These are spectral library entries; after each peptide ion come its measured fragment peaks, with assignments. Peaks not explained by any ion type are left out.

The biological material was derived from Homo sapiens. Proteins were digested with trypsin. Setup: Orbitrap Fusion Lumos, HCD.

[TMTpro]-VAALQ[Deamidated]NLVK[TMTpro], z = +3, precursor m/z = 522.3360
200.1393 8 internal NL-CO
215.1389 1 internal LQ[Deamidated]-CO
228.1342 2 internal NL
243.1340 6 internal LQ[Deamidated]
244.0929 8 internal Q[Deamidated]N
275.6985 1 y2^2
305.2145 4 cleaved tag
327.2030 1 internal NLV
357.1769 6 internal LQ[Deamidated]N
376.2886 3 a1
404.2834 13 b1
451.3204 100 y1
475.3205 22 b2
518.3630 4 a3
546.3575 96 b3
550.3888 87 y2
631.4462 4 a4
659.4416 66 b4
663.4727 7 y3
760.4887 4 y4-NH3
777.5153 6 y4
788.4838 47 b5
874.5318 4 a6
884.5153 1 b6-H2O
885.5029 1 b6-NH3
889.5327 1 y5-NH3
902.5264 47 b6
906.5569 1 y5
1015.6104 3 b7
ID confidence: near certain, 99%

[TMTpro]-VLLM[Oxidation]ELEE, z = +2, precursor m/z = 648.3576
148.0606 6 y1
259.0923 30 y2-H2O
277.1028 5 y2
305.2141 7 cleaved tag
376.2884 7 a1
390.1687 5 internal LM[Oxidation]E
404.2828 33 b1
517.3672 60 b2
616.3549 11 p-CH4SO^2
630.4516 100 b3
713.4872 6 b4-CH4SO
777.4866 18 b4
842.5306 25 b5-CH4SO
878.5357 10 a5
906.5284 68 b5
1019.6155 5 b6
ID confidence: near certain, 99%

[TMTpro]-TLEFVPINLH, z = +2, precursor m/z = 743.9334
110.0712 14 Imm-H
120.0807 11 Imm-F
156.0765 61 y1
269.1610 10 y2
325.1870 40 internal PIN
406.2610 11 b1
593.3409 19 y5
648.3889 39 b3
795.4567 78 b4
894.5251 100 b5
1218.7104 13 b8
ID confidence: near certain, 99%

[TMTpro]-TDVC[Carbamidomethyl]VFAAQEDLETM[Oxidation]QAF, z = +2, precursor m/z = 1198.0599
120.0809 19 Imm-F
166.0862 24 y1
347.1710 20 y3-H2O
521.2894 43 b2
620.3580 43 b3
780.3885 74 b4
879.4568 100 b5
1026.5250 82 b6
1097.5619 96 b7
1168.5986 61 b8
1296.6587 20 b9
1297.6608 21 b9 13C
1540.7279 30 b11
1541.7305 39 b11 13C
ID confidence: near certain, 99%